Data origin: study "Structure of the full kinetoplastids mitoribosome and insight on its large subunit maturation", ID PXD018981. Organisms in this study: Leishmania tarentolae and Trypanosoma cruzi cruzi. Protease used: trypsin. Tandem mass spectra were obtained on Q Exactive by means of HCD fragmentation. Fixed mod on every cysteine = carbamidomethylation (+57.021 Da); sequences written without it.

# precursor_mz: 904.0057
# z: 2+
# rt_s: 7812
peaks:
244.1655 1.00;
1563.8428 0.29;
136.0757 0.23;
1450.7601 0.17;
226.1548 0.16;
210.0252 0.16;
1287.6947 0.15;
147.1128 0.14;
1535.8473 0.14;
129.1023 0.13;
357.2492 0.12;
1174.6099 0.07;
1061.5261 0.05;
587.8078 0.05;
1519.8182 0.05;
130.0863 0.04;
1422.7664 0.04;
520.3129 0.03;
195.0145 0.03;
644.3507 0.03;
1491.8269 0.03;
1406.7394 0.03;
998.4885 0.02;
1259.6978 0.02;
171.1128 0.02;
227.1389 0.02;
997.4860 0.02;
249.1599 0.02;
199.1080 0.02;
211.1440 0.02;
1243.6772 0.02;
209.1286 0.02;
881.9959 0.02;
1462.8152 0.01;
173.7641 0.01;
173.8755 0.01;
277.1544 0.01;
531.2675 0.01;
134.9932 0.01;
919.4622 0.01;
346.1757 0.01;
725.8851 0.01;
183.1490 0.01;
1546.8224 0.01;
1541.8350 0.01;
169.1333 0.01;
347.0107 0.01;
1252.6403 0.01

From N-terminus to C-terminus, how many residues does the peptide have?
The peptide has 15 residues.

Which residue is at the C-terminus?
The residue is lysine (K).

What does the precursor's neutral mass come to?
1805.997 Da, found by subtracting 1.00728 from the m/z and multiplying the difference by 2.

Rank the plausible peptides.
TPFSLTREELLYLPK
Confidence: firm

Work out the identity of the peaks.
* 129.1023 = y1-H2O
* 130.0863 = y1-NH3
* 136.0757 = Imm-Y
* 147.1128 = y1
* 171.1128 = a2
* 183.1490 = internal-LP-CO
* 199.1080 = b2
* 211.1440 = internal-LP
* 226.1548 = y2-H2O
* 227.1389 = y2-NH3
* 244.1655 = y2
* 249.1599 = internal-LY-CO
* 277.1544 = internal-LY
* 346.1757 = b3
* 357.2492 = y3
* 520.3129 = y4
* 531.2675 = b9++
* 587.8078 = b10++
* 644.3507 = b11++
* 725.8851 = b12++
* 1061.5261 = b9
* 1174.6099 = b10
* 1259.6978 = a11
* 1287.6947 = b11
* 1422.7664 = a12
* 1450.7601 = b12
* 1535.8473 = a13
* 1546.8224 = b13-NH3
* 1563.8428 = b13

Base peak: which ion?
mz=244.1655; ion=y2; description=the last 2 residues (PK), charge 1+

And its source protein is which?
Uncharacterized protein (LtaPh_2409100, A0A640KI98, Leishmania tarentolae), residues 255 to 269.

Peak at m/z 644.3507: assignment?
The ion b11++ gives the peak at m/z 644.3507; it corresponds to the first 11 residues (TPFSLTREELL), charge 2+.

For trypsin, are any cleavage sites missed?
Count: 1. Location: after R7.